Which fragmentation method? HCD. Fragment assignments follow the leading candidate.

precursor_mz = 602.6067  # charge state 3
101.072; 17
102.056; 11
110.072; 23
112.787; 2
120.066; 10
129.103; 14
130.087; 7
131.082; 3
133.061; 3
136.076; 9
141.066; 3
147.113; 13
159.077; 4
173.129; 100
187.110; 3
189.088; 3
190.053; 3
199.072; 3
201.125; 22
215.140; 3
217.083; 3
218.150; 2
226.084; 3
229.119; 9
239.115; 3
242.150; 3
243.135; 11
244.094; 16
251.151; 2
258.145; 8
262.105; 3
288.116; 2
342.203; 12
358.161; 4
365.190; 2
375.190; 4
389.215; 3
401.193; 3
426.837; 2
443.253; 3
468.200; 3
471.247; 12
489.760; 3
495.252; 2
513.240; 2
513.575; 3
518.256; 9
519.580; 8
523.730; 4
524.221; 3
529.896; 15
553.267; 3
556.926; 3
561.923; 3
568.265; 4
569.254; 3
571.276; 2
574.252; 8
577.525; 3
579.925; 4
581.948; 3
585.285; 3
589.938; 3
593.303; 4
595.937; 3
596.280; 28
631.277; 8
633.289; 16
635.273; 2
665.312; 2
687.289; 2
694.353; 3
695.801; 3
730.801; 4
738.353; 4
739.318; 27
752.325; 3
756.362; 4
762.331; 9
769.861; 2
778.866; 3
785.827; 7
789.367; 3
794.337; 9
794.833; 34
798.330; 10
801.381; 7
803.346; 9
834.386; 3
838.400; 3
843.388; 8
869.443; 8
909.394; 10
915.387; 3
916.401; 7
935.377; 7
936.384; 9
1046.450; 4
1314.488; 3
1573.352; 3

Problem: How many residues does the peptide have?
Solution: Number of residues: 15.

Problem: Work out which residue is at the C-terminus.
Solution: K, lysine.

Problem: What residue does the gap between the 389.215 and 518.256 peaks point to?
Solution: Here the gap is 129.041, a match for glutamate (E) with its residue mass of 129.043.

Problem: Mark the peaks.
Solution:
147.113: y1 +K
389.215: y3 +NQ
518.256: y4 +E
633.289: y5 +N(deam)
762.331: y6 +E
909.394: y7 +F
1046.450: y8 +H
523.730: y8^2
574.252: y9^2 +T
631.277: y10^2 +N
695.801: y11^2 +E
739.318: y12^2 +S
803.346: y13^2 +Q
201.125: b2 +SL
129.103: y1-H2O
130.087: y1-NH3
258.145: y2-NH3
687.289: y11-NH3^2
730.801: y12-NH3^2
794.337: y13-H2O^2
794.833: y13-NH3^2
173.129: a2
189.088: internal SE-CO
199.072: internal SE-H2O
217.083: internal SE
226.084: internal EN-H2O
239.115: internal TH
242.150: internal LQ
244.094: internal EN
101.072: imm(Q)
102.056: imm(E)
110.072: imm(H)

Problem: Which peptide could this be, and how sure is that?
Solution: SLQSENTHFEN(deam)ENQK (confidence 0.99)

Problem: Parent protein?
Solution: Melanoma inhibitory activity protein 2 (MIA2, Q96PC5), residues 971 to 985.

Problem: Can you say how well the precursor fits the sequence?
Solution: Error +6.6 ppm vs. calculated m/z 602.6027.

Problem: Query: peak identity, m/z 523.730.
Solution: The signal at m/z 523.730 is annotated y8^2: the last 8 residues (HFENENQK), charge 2+.

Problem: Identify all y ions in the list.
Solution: y1, y3, y4, y5, y6, y7, y8, y9, y10, y11, y12 and y13.